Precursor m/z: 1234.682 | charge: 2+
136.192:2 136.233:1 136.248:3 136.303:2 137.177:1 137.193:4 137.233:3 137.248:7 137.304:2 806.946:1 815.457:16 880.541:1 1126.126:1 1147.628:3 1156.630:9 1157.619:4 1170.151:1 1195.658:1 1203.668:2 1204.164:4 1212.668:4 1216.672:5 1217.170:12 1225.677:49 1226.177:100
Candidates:
  EITIGIPDRHGRNEILQIHTR, 60%
Fragment annotation: y13-NH3++ (806.95) | y13++ (815.46) | y7 (880.54) | b20++ (1147.63) | y20++ (1170.15) | precursor-H2O++ (1225.68) | precursor-NH3++ (1226.18)

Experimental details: The study covers Nitratidesulfovibrio vulgaris str. Hildenborough and Methanococcus maripaludis S2. Digestion: trypsin. Fragmentation was carried out by HCD, with Orbitrap Exploris 480 as the instrument.